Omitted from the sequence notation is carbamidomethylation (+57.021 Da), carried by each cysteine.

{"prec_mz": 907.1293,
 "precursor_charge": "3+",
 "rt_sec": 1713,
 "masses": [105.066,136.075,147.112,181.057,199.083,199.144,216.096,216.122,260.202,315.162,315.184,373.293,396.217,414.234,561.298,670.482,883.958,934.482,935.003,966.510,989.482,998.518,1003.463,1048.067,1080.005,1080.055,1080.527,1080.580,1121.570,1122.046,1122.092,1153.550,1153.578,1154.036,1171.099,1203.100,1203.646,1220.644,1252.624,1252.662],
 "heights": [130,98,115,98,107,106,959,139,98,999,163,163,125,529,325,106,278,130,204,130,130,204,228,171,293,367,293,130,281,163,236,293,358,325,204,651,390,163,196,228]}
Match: SQVVFYQTNM[+15.9949]SETM[+15.9949]KNEALLIIK [strong, 90%]
Mods: oxidation on M10 and oxidation on M14
Formula: C119H195N29O39S2
Share of listed intensity explained: 62%
Bond coverage: 10 of 22
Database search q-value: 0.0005
From protein: EF-hand domain-containing protein (T265_08043, A0A074ZAE8)
Species: Opisthorchis viverrini
Residues whose order the peaks leave open: S1-Q2, N9-E17, A18-I21
Annotated peaks: 136.075 (imm Y); 147.112 (y1+); 199.144 (internal-VV); 216.096 (b2+); 260.202 (y2+); 315.162 (b3+); 396.217 (b4-H2O+); 414.234 (b4+); 561.298 (b5+); 670.482 (y6+); 883.958 (y15++); 934.482 (y16++); 966.510 (y17-CH4SO++); 998.518 (y17++); 1080.055 (y18++); 1121.570 (y19-CH4SO++); 1153.578 (y19++); 1171.099 (y20-CH4SO++); 1203.100 (y20++); 1220.644 (y21-CH4SO++); 1252.624 (y21++)

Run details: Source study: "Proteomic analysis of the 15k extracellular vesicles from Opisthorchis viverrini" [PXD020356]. Material from Opisthorchis viverrini was analysed. The study characterises the proteome of the larger extracellular vesicles (microvesicles pelleting at 15,000 g) released by the liver fluke Opisthorchis viverrini. Vesicles were split into surface-exposed peptides, luminal cargo and membrane-associated proteins, and each fraction was analysed by LC-MS/MS. Recorded for this sample: material: extracellular vesicles pelleting at 15,000 g (microvesicles); extract: EV cargo (luminal) proteins. The protease here was trypsin. Spectra from TripleTOF 6600.